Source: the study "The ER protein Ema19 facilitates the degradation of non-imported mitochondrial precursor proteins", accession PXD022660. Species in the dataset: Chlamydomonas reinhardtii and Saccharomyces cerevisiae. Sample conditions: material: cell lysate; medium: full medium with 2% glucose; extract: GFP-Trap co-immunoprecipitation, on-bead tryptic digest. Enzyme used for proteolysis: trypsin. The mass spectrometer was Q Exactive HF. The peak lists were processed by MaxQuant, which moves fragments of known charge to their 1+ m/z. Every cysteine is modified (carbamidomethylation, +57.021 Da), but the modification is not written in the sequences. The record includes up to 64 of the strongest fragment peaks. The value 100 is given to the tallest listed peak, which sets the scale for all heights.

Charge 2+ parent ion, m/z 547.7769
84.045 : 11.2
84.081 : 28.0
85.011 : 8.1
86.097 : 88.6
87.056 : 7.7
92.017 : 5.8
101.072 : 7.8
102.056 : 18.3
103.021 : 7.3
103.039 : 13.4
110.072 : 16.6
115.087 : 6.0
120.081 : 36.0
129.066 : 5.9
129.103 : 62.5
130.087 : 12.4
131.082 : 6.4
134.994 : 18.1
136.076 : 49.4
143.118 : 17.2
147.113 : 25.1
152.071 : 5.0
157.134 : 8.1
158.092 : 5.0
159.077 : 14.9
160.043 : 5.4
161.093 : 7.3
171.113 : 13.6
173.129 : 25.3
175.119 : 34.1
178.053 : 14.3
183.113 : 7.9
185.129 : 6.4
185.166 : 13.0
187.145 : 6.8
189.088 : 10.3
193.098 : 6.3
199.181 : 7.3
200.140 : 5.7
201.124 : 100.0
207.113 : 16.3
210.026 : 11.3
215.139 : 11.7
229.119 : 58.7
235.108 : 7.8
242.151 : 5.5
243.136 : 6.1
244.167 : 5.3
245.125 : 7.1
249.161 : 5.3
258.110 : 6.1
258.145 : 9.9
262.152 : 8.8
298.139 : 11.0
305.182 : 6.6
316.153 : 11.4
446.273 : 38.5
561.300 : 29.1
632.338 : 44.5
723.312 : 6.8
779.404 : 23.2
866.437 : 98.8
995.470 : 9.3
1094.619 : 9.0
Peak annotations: y1 (175.119) | y2 (262.152) | y4 (446.273) | y5 (561.300) | y6 (632.338) | y7 (779.404) | y8 (866.437) | b2 (229.119) | b3 (316.153) | y1-NH3 (158.092) | y2-NH3 (245.125) | b3-H2O (298.139) | a2 (201.124) | internal-AL-CO (157.134) | internal-AL (185.129) | internal-SF-CO (207.113) | internal-SF (235.108) | internal-ADA (258.110) | immonium E-H2O (84.045) | immonium L/I (86.097) | immonium E (102.056) | immonium F (120.081)
Proposed peptide: VESFADALSR
Chance of being right: 99%
Molecular formula: C47H75N13O17
Calculated monoisotopic mass: 1093.5404 Da
Error: -1.0 ppm
Matched intensity: 56%
Bonds covered: 7 of 9